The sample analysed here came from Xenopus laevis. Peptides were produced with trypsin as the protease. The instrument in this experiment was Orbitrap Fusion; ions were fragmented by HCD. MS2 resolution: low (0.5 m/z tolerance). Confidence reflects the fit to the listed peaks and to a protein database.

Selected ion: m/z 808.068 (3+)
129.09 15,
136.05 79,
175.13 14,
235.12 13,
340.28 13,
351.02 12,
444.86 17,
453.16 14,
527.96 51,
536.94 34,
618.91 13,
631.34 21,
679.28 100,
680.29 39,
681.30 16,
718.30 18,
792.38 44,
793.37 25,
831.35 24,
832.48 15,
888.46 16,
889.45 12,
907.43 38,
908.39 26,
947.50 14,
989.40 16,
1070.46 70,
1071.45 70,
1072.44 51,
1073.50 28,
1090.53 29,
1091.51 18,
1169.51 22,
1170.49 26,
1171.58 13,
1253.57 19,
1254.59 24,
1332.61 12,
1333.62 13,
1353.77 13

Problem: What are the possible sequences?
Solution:
* RFQAQSLGTTYVYDIPEMFR (firm, 99%)

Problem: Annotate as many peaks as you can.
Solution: 129.09 -> a1, 136.05 -> imm. Y, 175.13 -> y1, 340.28 -> y5 2+, 444.86 -> b8 2+, 453.16 -> y3, 536.94 -> b10-H2O 2+, 631.34 -> b5, 679.28 -> y5, 680.29 -> y5 M+1, 718.30 -> b6, 792.38 -> y6, 793.37 -> y6 M+1, 831.35 -> b7, 832.48 -> b7 M+1, 888.46 -> b8, 907.43 -> y7, 908.39 -> y7 M+1, 989.40 -> b9, 1070.46 -> y8, 1090.53 -> b10, 1091.51 -> b10 M+1, 1169.51 -> y9, 1253.57 -> b11, 1332.61 -> y10, 1333.62 -> y10 M+1

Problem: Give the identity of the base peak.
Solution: The signal at m/z 679.28 is annotated y5: the last 5 residues (PEMFR), charge 1+.

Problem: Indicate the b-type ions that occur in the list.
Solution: b5, b6, b7, b8, b9, b10 and b11.